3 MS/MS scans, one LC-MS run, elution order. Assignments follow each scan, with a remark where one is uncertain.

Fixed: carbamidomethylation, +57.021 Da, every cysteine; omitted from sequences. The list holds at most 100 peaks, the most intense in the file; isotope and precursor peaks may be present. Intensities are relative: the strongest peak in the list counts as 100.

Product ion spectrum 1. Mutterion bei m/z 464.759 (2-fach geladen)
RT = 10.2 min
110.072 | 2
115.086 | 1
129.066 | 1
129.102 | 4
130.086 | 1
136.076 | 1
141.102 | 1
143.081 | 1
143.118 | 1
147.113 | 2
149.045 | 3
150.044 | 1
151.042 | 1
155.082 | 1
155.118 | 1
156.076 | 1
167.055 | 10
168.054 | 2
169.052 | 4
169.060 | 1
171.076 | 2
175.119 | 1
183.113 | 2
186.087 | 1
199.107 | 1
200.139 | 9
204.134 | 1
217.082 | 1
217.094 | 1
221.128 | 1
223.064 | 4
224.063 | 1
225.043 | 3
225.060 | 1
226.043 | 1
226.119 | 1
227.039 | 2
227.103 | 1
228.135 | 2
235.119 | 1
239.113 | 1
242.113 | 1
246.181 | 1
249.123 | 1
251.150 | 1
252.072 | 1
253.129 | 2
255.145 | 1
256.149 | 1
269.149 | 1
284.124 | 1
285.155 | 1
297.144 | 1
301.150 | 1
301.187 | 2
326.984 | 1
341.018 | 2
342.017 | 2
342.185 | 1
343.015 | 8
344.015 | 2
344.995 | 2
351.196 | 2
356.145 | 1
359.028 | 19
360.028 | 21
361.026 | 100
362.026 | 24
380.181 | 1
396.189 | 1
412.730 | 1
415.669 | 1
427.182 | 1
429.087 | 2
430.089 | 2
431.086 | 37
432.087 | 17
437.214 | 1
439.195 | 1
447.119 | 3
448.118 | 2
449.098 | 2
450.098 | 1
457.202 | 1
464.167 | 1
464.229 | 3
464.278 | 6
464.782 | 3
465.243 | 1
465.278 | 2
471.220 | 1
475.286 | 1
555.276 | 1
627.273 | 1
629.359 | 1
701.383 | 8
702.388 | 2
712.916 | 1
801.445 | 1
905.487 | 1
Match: unknown

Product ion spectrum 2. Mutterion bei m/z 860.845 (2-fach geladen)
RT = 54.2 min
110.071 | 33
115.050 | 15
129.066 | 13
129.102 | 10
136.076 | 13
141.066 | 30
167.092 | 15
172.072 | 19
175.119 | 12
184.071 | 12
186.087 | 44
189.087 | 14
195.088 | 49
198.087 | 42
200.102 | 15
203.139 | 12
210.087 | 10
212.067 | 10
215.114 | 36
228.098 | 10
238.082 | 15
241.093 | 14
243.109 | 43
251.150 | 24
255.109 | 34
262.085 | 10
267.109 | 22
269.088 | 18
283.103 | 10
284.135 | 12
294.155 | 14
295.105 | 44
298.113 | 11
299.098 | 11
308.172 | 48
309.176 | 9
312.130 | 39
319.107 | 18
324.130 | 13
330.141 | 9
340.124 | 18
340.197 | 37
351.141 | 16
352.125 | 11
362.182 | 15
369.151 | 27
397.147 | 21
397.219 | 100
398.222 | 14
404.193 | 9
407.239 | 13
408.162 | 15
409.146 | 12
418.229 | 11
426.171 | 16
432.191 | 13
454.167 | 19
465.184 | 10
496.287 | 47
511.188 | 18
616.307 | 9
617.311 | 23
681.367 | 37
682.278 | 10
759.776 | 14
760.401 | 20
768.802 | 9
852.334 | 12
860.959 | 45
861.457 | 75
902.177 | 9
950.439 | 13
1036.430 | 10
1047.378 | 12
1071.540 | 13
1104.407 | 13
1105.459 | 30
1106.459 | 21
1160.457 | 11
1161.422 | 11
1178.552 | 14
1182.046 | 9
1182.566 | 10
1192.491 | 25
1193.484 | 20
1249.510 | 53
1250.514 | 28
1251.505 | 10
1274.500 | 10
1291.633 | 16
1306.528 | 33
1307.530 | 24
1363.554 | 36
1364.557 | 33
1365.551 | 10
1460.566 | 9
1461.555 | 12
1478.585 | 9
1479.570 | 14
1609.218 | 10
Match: unknown

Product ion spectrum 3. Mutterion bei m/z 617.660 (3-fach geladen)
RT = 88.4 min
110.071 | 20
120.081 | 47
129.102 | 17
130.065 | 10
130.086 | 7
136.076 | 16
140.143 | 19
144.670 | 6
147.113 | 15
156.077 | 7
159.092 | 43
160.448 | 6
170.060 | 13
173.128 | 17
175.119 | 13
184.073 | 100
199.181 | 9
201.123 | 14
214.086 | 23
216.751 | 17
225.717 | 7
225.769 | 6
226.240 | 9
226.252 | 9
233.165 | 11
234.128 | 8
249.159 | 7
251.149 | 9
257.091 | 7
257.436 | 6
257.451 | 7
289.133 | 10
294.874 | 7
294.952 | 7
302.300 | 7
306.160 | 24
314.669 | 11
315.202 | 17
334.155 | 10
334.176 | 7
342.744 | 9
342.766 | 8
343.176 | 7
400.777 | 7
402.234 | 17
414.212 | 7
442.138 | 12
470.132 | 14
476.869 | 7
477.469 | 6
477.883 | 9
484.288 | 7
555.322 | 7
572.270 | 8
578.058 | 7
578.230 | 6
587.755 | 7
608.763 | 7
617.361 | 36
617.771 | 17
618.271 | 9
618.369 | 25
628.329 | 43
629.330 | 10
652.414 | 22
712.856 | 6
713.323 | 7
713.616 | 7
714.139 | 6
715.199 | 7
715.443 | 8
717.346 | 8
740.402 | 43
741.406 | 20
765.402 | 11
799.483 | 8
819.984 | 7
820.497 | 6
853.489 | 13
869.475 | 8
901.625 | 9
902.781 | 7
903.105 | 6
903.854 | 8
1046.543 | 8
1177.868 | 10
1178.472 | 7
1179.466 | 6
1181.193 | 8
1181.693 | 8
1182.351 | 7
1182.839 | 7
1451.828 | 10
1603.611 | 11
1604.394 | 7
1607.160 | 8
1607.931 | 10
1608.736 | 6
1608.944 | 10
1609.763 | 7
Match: WFIYGMSLIGQASHLK (high)
Modifications: none; Calculated monoisotopic mass: 1849.9549 Da; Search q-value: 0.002
Fragment ions: 110.071 -> imm. H, 120.081 -> imm. F, 129.102 -> y1-H2O, 130.086 -> y1-NH3, 136.076 -> imm. Y, 147.113 -> y1, 159.092 -> imm. W, 306.160 -> a2, 334.155 -> b2, 334.176 -> int IYG, 484.288 -> y4, 555.322 -> y5, 740.402 -> y7, 741.406 -> y7 isotope, 853.489 -> y8

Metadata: Species of origin: Phaffia rhodozyma. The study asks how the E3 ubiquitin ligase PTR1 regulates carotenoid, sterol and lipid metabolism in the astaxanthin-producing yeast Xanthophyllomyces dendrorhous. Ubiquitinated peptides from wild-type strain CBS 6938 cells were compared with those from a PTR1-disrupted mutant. Recorded for this sample: strain: CBS 6938; genotype: wild type; material: cells; time: 12 h culture; extract: K-ε-GG ubiquitin remnant peptide enrichment. The protease used was trypsin. Instrument: Q Exactive HF-X; fragmentation: HCD.